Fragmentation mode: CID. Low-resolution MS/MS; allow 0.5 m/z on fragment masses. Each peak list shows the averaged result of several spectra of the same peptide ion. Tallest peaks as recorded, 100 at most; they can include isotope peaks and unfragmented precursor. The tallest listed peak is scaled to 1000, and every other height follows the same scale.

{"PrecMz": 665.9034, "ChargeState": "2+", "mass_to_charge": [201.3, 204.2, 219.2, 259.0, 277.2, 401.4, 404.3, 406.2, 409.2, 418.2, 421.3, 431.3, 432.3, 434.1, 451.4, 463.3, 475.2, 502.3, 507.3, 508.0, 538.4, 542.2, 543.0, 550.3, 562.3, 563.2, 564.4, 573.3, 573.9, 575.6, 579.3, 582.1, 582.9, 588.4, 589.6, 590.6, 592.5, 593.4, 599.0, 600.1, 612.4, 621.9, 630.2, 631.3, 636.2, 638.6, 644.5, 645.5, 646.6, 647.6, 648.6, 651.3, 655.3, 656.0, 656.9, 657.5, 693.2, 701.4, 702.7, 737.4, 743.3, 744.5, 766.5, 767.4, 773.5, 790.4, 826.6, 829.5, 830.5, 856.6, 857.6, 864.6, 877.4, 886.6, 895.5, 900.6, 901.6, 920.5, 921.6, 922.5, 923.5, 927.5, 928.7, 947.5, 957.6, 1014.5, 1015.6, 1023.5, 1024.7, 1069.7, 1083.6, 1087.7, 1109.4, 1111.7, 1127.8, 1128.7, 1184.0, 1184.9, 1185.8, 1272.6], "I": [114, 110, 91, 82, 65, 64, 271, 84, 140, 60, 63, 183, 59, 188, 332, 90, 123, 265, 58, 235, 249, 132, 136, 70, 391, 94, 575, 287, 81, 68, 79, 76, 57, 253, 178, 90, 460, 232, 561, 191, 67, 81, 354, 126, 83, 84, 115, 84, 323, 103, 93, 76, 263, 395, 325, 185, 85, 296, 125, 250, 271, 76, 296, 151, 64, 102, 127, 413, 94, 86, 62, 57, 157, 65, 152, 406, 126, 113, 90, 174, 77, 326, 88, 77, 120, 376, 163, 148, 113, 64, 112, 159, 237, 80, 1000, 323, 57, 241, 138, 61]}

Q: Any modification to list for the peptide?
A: Yes, modified as follows: an iTRAQ 8-plex tag on the N-terminus.

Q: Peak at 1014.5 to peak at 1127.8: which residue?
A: The residue mass of leucine or isoleucine (L/I) is 113.1, which matches the gap of 113.3.

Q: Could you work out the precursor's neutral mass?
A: By the relation M = (m/z − 1.00728) × 2, M is 1329.792 Da.

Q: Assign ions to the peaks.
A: 1127.8 b10 | 829.5 b6 | 900.6 b7 | 1014.5 b9 | 630.2 y8 | 927.5 y11 | 1128.7 b10 13C | 701.4 b4 | 573.3 y7 | 404.3 b1 | 743.3 y9 | 502.3 y6 | 588.4 b3 | 431.3 y5 | 1015.6 b9 13C | 631.3 y8 13C | 901.6 b7 13C | 475.2 b2 | 957.6 b8 | 204.2 y2 | 830.5 b6 13C | 856.6 y10 | 432.3 y5 13C

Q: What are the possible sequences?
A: (+304.21)-VAILGAAGGIGQ (99%)

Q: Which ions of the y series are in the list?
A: y2, y5, y6, y7, y8, y9, y10 and y11.